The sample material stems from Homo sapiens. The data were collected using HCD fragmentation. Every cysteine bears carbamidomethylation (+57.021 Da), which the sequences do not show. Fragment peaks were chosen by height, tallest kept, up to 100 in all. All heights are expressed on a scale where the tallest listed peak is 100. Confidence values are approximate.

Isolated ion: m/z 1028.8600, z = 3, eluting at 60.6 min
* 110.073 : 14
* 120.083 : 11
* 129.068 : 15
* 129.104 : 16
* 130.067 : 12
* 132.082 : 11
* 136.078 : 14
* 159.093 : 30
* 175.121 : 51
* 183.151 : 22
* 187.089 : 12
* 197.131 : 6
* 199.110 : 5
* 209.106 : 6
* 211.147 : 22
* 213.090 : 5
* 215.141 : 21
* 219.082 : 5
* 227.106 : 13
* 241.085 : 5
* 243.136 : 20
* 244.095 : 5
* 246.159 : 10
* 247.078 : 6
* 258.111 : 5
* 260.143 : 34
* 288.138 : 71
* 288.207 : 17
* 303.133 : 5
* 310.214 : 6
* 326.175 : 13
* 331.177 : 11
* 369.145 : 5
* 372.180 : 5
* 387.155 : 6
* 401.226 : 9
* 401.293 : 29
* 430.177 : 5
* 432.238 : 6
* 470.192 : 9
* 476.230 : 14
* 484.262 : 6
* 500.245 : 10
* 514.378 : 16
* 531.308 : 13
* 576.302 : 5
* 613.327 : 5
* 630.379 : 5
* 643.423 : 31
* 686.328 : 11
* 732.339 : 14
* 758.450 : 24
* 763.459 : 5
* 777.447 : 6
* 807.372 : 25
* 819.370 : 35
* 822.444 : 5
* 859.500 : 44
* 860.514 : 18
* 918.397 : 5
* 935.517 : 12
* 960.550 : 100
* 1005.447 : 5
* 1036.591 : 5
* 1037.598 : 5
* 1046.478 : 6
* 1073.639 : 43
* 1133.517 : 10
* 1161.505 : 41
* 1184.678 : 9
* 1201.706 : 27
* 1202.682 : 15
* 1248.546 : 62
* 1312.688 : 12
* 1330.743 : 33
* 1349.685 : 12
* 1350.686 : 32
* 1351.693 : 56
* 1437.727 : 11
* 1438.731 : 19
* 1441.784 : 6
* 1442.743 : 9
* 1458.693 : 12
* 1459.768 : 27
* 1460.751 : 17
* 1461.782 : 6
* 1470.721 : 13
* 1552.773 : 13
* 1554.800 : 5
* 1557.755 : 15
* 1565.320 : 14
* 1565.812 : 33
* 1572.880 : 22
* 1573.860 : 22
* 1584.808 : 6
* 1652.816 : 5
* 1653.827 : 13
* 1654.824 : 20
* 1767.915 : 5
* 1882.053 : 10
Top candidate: [Acetyl]-SRPEFDWQDPLVLEEQLTTDEILIR
Assignment confidence: 0.99
Other candidates: none found
Matched intensity: 36% | Backbone bonds with an ion: 13 of 24 | Protein match: Glutaryl-CoA dehydrogenase, mitochondrial (GCDH, Q92947) | Neutral mass: 3083.558 Da
Annotation: 960.55 = y8, 1351.69 = y22²⁺, 175.12 = y1, 859.50 = y7, 1073.64 = y9, 1330.74 = y11, 643.42 = y5, 159.09 = imm W, 401.29 = y3, 1201.71 = y10, 758.45 = y6, 1572.88 = y13, 288.21 = y2, 514.38 = y4, 326.18 = int. DPL, 120.08 = imm F, 500.25 = int. LEEQ, 1184.68 = y10-NH3, 310.21 = int. PLV, 1441.78 = y12-H2O, 387.16 = int. EEQ, 430.18 = int. DWQ, 372.18 = int. LEE, 369.15 = int. EEQ-H2O